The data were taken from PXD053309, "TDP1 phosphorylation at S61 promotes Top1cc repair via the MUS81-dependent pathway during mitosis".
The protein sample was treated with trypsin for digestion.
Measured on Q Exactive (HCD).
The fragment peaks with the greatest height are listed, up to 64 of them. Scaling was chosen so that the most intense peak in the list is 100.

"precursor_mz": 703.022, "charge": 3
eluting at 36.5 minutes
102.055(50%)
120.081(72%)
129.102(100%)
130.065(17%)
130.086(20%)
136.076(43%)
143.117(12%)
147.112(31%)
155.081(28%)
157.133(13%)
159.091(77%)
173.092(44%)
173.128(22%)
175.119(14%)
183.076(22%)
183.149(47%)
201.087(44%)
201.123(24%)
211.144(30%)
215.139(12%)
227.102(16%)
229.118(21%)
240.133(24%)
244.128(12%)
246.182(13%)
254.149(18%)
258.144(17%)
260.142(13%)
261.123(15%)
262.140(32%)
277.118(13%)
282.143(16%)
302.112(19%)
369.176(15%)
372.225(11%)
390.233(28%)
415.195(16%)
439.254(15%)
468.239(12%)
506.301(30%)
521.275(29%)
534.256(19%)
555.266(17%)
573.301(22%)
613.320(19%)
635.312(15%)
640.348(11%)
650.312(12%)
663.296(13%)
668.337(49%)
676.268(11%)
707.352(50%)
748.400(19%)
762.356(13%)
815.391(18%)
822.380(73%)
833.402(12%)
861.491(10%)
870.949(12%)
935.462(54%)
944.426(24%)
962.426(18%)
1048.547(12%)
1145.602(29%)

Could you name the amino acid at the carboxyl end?
Lysine, K.

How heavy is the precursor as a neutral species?
It is 2106.044 Da, since (m/z − 1.00728) × 3 gives that value.

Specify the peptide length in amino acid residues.
Peptide length = 17 residues.

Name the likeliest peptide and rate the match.
EAVEKEFEPLLN(deam)WMKDK
Reliability: confident

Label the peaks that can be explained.
102.055 [a1], 120.081 [immonium F], 129.102 [y1-18], 130.086 [y1-17], 147.112 [y1], 159.091 [immonium W], 173.092 [a2], 183.076 [b2-18], 183.149 [internal PL-28], 201.087 [b2], 201.123 [internal VE-28], 211.144 [internal PL], 227.102 [internal EP], 229.118 [internal VE], 240.133 [internal EK-18], 244.128 [y2-18], 258.144 [internal EK], 260.142 [internal MK], 262.140 [y2], 277.118 [internal EF], 282.143 [b3-18], 302.112 [internal N(deam)W], 372.225 [y3-18], 390.233 [y3], 415.195 [internal LN(deam)W], 439.254 [internal PLLN(deam)], 468.239 [y7(2+)], 521.275 [y4], 534.256 [internal EKEF], 573.301 [y9(2+)], 707.352 [y5], 815.391 [b7-18], 822.380 [y6], 833.402 [b7], 935.462 [y7], 944.426 [b8-18], 1048.547 [y8], 1145.602 [y9]